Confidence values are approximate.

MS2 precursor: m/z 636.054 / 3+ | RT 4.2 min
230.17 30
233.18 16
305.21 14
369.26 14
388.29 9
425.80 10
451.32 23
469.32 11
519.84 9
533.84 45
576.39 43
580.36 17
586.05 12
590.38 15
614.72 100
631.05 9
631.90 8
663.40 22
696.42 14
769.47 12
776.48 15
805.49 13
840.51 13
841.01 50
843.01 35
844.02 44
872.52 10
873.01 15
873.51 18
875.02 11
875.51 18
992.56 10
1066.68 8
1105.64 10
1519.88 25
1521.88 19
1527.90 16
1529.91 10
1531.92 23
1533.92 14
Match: (+304.21)-K(+304.21)LSEIM(+15.99)EK(+304.21), probability 99%
Chemical formula: C66[13C]21H151N13[15N]6O24S
Calculated monoisotopic mass: 1905.1427 Da
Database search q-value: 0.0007
Observed mass: 1905.140 Da
Peak identities: 451.32: y1 | 580.36: y2 | 369.26: b1^2 | 425.80: b2^2 | 469.32: b3^2 | 1066.68: b4 | 533.84: b4^2 | 590.38: b5^2 | 663.40: y3-64 | 776.48: y4-64 | 992.56: y6-64 | 1105.64: y7-64 | 614.72: p-64^3 | 305.21: whole tag

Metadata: Derived from Homo sapiens. Urea lysis, LysC/trypsin digestion, HLB desalting, TMT labelling with a pooled internal standard per batch, high-pH reversed-phase offline fractionation, nano C18 180-min gradient, data-dependent HCD MS/MS on Orbitrap Astral. Conditions of this sample: run type: fraction series; material: spinal cord tissue; extract: high-pH reversed-phase peptide fraction; fraction: 06. Proteins were proteolysed with trypsin. Mass spectrometer: Orbitrap Astral. Fragmentation method: HCD.